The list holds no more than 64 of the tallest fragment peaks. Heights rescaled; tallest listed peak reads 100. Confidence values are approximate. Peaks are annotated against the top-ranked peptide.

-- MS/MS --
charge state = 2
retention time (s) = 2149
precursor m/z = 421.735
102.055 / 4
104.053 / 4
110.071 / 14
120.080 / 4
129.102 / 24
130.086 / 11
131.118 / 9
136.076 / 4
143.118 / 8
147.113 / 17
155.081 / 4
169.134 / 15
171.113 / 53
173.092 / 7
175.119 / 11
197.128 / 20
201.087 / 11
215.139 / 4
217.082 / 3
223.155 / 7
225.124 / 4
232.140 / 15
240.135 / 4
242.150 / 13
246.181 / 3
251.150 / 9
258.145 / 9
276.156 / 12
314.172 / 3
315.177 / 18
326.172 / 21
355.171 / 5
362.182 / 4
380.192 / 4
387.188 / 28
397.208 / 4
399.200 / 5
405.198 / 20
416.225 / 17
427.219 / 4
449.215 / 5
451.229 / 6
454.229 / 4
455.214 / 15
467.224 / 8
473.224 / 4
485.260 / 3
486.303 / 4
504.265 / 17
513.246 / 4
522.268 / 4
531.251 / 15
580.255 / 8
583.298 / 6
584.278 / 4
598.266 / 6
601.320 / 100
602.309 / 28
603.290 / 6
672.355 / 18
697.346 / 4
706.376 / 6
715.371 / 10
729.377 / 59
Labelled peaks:
mz,ion
147.113,y1+
276.156,y2+
405.198,y3+
504.265,y4+
601.320,y5+
672.355,y6+
729.377,y7+
171.113,b2+
242.150,b3+
129.102,y1-H2O+
130.086,y1-NH3+
258.145,y2-H2O+
387.188,y3-H2O+
143.118,a2+
169.134,PV-CO internal
197.128,PV internal
326.172,PVE internal
397.208,APVE internal
455.214,PVEE internal
102.055,imm(E)
Possible identities:
* LGAPVEEK | confident
PTMs: none
Molecular formula: C37H63N9O13
Calculated mass: 841.4545 Da
Matched intensity: 60%
Protein: Uncharacterized protein (g.10496, A0A1B6FNT3)
Measured neutral mass: 841.455 Da
Order taken from the database: none
Probable co-eluting peptide: HLESMVK/2 at m/z 422.22, with y2+ 246.181, b2+ 251.150, b3+ 380.192, b4+ 467.224, b5+ 598.266, y6+ 706.376

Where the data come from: Experimental condition: organism: Cuerna striata; material: spermatostyles (pooled from several males); extract: SDS-PAGE gel slice, in-gel tryptic digest; fraction: gel slice 2. Enzymatic digestion was performed using trypsin. These spectra were measured on Orbitrap Fusion Lumos.